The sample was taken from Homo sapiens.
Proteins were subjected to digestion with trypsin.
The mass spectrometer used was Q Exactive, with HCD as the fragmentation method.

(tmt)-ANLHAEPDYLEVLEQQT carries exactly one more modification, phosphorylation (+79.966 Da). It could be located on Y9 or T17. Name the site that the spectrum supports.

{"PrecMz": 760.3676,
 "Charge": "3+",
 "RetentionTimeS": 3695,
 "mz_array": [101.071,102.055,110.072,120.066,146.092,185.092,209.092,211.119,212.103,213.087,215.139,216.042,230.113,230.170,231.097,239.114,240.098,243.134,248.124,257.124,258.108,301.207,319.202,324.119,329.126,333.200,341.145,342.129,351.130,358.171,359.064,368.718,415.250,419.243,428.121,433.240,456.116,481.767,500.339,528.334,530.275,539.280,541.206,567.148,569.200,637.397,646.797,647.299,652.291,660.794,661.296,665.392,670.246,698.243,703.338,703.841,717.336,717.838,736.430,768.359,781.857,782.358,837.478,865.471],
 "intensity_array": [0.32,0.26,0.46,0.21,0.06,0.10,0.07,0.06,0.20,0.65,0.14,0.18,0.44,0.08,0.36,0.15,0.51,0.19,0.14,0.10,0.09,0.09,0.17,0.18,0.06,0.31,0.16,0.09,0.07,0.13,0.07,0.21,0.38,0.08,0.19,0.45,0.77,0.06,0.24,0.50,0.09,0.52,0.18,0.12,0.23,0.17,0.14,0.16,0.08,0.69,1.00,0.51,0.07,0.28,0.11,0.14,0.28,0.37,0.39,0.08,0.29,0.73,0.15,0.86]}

The modification lies on Y9, hence (tmt)-ANLHAEPDY(ph)LEVLEQQT. What is seen for b9^2 at 660.794, b10^2 at 717.336 and b11^2 at 781.857 fits Y9 and does not fit T17.

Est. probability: 0.99
Identified fragments: b9^2+i 661.296 | b6 865.471 | internal-PDY(ph) 456.116 | b9^2 660.794 | internal-PD 213.087 | b8^2 539.280 | internal-EQ-H2O 240.098 | b4 665.392 | b3 528.334 | immonium H 110.072 | b6^2 433.240 | y2-H2O 230.113 | b5 736.430 | b2 415.250 | b10^2+i 717.838 | y2-NH3 231.097 | immonium Q 101.071 | b4^2 333.200 | b11^2 781.857 | b10^2 717.336 | internal-PDY(ph)LE 698.243 | y1-H2O 102.055 | a3 500.339 | internal-PDY(ph)L 569.200 | b5^2 368.718 | y1 120.066 | internal-LE 243.134 | internal-EPD-H2O 324.119 | immonium Y(ph) 216.042 | a4 637.397 | a6 837.478 | internal-LE-CO 215.139 | y2 248.124 | y3-H2O 358.171 | internal-PD-CO 185.092 | internal-QQ 257.124 | internal-EPD 342.129 | b1 301.207 | b8-H2O^2 530.275 | internal-EQ 258.108 | intact tag 230.170 | internal-DY(ph) 359.064 | b7^2 481.767